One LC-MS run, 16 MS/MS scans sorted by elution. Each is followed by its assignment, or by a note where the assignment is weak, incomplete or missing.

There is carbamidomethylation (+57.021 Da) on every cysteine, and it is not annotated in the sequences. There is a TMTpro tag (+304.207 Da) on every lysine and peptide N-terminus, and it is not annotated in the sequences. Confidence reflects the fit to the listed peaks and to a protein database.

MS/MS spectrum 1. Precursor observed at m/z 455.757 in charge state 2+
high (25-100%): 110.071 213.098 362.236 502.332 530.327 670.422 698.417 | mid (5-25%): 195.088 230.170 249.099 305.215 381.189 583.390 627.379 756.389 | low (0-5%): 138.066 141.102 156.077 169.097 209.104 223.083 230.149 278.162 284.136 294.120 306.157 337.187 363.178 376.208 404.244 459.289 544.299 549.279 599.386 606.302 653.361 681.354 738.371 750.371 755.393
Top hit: unassigned

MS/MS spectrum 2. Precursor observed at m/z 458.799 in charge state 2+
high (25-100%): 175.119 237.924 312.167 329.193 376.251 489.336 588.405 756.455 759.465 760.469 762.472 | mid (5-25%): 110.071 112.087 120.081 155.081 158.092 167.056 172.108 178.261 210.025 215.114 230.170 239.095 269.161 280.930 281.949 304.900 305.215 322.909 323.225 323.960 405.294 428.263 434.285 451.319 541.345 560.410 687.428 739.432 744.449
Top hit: unknown

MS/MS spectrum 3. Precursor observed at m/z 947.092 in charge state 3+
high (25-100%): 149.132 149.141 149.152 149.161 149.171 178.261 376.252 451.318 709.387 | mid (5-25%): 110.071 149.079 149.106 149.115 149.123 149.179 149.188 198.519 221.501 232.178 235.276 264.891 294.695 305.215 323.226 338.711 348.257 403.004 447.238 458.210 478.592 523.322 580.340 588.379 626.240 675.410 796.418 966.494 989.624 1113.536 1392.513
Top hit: none found
Some peaks fit a peptide that may have been co-isolated: AFGESSTESDEDEEEGCSHK, charge 3, m/z 946.76; its peaks: y1 = 451.32 | b2 = 523.32 | b3 = 580.34 | y2 = 588.38 | y3 = 675.41 | b4 = 709.39 | b5 = 796.42 | b8 = 1113.54

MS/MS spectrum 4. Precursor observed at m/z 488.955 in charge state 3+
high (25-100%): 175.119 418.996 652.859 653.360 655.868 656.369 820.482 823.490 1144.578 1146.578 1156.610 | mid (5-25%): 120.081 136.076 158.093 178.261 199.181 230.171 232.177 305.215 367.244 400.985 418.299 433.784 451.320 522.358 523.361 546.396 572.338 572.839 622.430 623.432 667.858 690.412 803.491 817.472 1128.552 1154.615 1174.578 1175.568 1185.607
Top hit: none found

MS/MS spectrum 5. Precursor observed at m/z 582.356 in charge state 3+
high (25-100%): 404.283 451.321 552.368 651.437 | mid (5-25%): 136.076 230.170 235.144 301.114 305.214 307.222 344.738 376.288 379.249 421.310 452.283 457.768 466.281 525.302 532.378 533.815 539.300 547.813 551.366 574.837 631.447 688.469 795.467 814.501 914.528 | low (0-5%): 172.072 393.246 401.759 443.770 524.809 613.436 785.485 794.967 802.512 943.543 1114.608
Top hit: VYELERVTK (40%) / something unlisted (60%)
What each peak is: imm Y = 136.08 | intact tag = 305.21 | a1 = 376.29 | b1 = 404.28 | y1 = 451.32 | b6-17^2 = 539.30 | b6^2 = 547.81 | y2 = 552.37 | y3 = 651.44

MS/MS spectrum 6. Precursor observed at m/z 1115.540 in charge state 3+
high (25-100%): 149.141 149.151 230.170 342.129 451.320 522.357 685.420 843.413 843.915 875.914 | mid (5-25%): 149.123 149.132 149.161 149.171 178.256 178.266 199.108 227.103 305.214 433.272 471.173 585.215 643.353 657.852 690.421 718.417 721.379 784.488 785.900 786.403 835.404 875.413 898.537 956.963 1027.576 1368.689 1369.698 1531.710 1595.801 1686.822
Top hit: none found
Some peaks fit a peptide that may have been co-isolated: QREPTM[Oxidation]QWQEDPEPEDENVYAK, charge 3, m/z 1115.21; its peaks: y1 = 451.32 | y2 = 522.36 | y3 = 685.42 | b3 = 718.42 | y4 = 784.49 | y5 = 898.54 | y6 = 1027.58 | y9 = 1368.69

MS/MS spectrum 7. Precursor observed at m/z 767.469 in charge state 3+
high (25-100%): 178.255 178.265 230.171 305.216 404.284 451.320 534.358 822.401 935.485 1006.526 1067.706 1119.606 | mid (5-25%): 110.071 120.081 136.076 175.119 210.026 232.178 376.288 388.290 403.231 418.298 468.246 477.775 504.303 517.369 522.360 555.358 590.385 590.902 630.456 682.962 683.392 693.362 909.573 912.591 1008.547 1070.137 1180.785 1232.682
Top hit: unidentified
Some peaks fit a peptide that may have been co-isolated: VCEEIAIIPSKK, charge 3, m/z 767.14; its peaks: y1 = 451.32 | b4 = 822.40 | b5 = 935.49 | b6 = 1006.53 | y4 = 1067.71 | b7 = 1119.61 | y5 = 1180.79 | b8 = 1232.68

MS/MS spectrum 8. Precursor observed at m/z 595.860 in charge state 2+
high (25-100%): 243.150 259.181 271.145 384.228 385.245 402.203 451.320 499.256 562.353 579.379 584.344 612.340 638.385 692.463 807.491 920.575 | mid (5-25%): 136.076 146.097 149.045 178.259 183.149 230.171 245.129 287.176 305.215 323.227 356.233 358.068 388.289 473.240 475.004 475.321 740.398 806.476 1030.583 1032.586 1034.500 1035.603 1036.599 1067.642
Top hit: none found

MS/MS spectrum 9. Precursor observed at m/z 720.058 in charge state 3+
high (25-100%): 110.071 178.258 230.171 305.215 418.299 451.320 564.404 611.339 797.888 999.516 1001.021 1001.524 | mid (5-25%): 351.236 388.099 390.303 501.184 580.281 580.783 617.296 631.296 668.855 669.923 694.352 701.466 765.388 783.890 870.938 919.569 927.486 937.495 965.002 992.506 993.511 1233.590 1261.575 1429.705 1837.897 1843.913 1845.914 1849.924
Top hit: LLEMDGHNQDHLK (60%) / something unlisted (40%)
What each peak is: imm H = 110.07 | intact tag = 305.22 | y3^2 = 351.24 | a1 = 390.30 | b1 = 418.30 | y1 = 451.32 | y2 = 564.40 | y3 = 701.47 | b11^2 = 797.89 | y12^2 = 870.94

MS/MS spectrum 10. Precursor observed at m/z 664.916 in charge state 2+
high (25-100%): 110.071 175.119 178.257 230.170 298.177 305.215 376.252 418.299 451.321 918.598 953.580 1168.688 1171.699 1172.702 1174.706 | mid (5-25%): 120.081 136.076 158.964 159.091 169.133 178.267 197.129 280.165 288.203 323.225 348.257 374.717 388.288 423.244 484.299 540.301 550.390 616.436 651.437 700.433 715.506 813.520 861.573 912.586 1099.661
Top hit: APGLGLVLER (80%) / something unlisted (20%)
What each peak is: y1 = 175.12 | intact tag = 305.22 | a1 = 348.26 | b1 = 376.25 | b5 = 700.43 | b6 = 813.52 | b7 = 912.59 | y9 = 953.58

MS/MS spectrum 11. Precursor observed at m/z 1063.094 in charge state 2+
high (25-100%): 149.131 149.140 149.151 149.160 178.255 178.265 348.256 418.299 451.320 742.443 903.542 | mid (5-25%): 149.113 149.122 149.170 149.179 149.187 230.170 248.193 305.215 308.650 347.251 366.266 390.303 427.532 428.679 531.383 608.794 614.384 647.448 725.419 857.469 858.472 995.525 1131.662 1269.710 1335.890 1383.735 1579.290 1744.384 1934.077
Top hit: LLEGEDAHLTQYK (70%) / something unlisted (30%)
What each peak is: intact tag = 305.22 | a1 = 390.30 | b1 = 418.30 | y1 = 451.32 | b2 = 531.38 | y2 = 614.38 | y3-17 = 725.42 | y3 = 742.44 | b10 = 1383.74

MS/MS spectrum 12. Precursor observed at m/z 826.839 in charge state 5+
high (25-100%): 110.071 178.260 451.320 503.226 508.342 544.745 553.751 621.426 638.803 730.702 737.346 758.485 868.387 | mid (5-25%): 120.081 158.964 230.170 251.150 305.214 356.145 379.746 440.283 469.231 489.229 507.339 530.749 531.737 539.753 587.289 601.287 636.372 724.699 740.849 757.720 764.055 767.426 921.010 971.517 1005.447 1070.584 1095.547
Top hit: no peptide assigned

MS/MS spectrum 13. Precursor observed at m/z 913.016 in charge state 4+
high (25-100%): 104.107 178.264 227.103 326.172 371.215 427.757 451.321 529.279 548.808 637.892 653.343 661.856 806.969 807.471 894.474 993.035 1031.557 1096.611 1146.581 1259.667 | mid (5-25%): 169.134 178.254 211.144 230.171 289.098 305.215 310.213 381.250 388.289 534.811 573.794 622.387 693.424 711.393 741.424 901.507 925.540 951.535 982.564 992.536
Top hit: unidentified

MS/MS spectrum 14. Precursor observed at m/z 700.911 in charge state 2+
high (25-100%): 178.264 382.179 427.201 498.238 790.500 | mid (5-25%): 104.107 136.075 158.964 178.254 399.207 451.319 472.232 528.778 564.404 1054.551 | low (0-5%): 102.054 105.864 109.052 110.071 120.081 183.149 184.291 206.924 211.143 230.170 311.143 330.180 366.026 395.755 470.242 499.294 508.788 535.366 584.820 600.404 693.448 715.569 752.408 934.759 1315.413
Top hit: no reliable match

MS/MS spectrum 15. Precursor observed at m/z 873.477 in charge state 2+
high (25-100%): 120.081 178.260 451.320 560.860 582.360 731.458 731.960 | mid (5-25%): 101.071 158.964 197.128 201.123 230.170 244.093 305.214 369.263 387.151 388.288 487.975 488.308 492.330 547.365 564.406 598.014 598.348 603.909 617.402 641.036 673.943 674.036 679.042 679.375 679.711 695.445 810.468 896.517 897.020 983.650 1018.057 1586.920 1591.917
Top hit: no confident match

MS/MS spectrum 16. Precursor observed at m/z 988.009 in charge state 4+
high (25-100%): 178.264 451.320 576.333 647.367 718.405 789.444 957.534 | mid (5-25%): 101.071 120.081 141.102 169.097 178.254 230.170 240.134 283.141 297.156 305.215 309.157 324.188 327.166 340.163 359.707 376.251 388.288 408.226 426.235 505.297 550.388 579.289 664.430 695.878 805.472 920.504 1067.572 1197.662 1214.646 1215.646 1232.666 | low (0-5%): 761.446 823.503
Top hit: none found

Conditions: The biological material was derived from Mus musculus. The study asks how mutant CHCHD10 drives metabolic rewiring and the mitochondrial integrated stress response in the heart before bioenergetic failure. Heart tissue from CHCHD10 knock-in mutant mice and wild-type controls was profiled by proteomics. Sample conditions: material: heart. Digestion was done with trypsin. The peptide ions were fragmented by HCD; the mass spectrometer was Orbitrap Fusion Lumos.